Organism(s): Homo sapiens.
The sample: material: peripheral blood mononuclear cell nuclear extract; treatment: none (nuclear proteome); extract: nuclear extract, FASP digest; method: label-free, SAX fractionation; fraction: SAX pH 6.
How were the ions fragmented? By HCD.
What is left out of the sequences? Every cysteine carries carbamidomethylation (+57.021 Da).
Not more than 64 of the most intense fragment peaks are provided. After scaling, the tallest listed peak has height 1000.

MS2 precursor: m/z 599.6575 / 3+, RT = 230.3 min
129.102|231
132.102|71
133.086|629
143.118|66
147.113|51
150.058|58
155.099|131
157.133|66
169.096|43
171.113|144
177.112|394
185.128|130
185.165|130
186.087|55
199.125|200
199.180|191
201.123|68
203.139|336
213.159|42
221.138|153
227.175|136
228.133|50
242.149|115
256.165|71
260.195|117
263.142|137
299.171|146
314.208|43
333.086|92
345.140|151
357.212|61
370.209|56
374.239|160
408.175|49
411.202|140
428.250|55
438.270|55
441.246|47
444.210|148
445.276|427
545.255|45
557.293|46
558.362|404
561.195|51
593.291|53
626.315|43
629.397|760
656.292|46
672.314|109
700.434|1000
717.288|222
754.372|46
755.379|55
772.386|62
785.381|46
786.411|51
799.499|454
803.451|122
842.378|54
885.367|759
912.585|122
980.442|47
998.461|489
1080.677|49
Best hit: GVGCDIDPALVAAIANLK - high, 99%
PTMs: only the fixed ones
From protein: Nck-associated protein 1-like (NCKAP1L, P55160)
Species: Homo sapiens
Neutral mass: 1795.951 Da
Stretches of unproven order: G1-D7, P8-A9
Peak assignments:
700.434  y7
629.397  y6
885.367  b9
998.461  b10
799.499  y8
445.276  y4
558.362  y5
129.102  a2
717.288  b7
374.239  y3
299.171  int. IAN
171.113  int. VA
185.128  int. AL
185.165  int. LV-CO
912.585  y9
260.195  y2
242.149  int. VAA
333.086  int. GCD
256.165  int. AAI
143.118  int. VA-CO
157.133  int. AL-CO
357.212  y3-NH3
370.209  int. AIAN
186.087  int. AN
428.250  y4-NH3
147.113  y1
228.133  int. NL
1080.677  y11
980.442  b10-H2O
169.096  int. PA
213.159  int. LV